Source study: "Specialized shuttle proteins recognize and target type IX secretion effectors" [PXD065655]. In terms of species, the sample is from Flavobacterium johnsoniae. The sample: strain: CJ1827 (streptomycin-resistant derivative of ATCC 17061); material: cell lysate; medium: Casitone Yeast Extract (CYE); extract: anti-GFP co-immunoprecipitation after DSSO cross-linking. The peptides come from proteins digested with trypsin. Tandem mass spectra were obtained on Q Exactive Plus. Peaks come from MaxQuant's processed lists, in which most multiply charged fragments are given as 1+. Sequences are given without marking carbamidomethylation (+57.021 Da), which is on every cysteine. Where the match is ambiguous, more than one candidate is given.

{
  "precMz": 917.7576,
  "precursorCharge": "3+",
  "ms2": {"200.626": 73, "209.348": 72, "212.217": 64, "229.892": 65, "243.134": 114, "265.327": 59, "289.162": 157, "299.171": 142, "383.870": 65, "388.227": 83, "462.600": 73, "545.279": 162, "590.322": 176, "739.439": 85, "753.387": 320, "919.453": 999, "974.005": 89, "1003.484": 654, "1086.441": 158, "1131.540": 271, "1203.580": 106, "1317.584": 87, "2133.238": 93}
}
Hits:
1. INAVM[Oxidation]PDGTAVTTM[Oxidation]DAQSYYTTVGGR	fairly confident, 90%
Modifications: oxidation on M5 and oxidation on M14; Precursor mass error: -0.6 ppm; Intensity explained: 47%; Taxon: Flavobacterium johnsoniae; Measured neutral mass: 2750.251 Da; Order taken from the database: I1-A3, V4-M5, P6-A16, S18-Y19, G24-R26
Peak annotations: y3 (289.162), y4 (388.227), y6 (590.322), y7 (753.387), y9 (1003.484), y10 (1131.540), b3 (299.171), b5 (545.279)